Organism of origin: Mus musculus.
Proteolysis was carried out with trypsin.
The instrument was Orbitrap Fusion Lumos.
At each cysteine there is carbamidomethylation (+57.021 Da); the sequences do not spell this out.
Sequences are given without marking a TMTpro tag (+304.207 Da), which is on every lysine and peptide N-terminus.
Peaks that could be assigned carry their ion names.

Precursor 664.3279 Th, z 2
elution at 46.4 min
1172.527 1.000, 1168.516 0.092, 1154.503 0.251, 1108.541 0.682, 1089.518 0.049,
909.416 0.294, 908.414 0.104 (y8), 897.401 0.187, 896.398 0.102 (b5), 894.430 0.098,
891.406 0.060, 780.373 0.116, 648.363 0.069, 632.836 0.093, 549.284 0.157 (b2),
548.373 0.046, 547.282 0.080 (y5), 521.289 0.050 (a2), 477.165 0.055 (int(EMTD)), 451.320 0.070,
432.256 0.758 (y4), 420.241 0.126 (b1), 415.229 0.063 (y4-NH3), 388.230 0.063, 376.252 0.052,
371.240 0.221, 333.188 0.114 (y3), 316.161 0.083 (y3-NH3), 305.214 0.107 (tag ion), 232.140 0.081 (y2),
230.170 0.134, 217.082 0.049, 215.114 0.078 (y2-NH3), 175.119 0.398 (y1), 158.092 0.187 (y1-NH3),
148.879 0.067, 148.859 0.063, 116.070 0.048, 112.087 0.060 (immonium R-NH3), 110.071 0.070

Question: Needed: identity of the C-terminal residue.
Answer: Arginine, i.e. R.

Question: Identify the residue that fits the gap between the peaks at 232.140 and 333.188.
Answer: With a residue mass of 101.048, threonine (T) matches the gap of 101.048.

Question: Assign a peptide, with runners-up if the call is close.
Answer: DEMTDVTGR
Est. probability: 0.99

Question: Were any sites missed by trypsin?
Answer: No missed sites.

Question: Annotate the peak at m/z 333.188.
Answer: The peak at m/z 333.188 is y3: the last 3 residues (TGR), charge 1+.